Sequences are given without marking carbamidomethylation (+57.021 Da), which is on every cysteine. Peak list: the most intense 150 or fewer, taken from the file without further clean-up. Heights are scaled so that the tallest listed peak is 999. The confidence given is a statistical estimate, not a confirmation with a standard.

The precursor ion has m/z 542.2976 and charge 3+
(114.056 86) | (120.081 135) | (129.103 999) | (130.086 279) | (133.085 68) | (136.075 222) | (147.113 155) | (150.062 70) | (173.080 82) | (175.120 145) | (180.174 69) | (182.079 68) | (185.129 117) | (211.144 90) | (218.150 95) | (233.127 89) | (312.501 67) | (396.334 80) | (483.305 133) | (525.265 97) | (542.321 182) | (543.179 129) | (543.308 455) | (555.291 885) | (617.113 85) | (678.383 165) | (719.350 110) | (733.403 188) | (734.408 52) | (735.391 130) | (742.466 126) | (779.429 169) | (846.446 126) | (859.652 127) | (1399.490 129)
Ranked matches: {"[Acetyl]-AAVRDYKTALEFAK": "90%"}
PTMs: acetylation on the N-terminus; Chemical formula: C74H117N19O22; Monoisotopic mass: 1623.8621 Da; Error: +5.5 ppm; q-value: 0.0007; Measured neutral mass: 1623.871 Da; Order taken from the database: A2-D5, Y6-K7, A9-F12
Ions assigned: 114.056 (b1), 120.081 (F immonium), 129.103 (y1-H2O), 130.086 (y1-NH3), 136.075 (Y immonium), 147.113 (y1), 185.129 (AL internal), 218.150 (y2), 555.291 (b5), 678.383 (y6), 779.429 (y7), 846.446 (b7)

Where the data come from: Species sampled: Saccharomyces cerevisiae. The sample: strain: S288C (BY4741); material: cells; extract: anti-MYC immunoprecipitate. Cleaved with trypsin. Instrument: Q Exactive HF.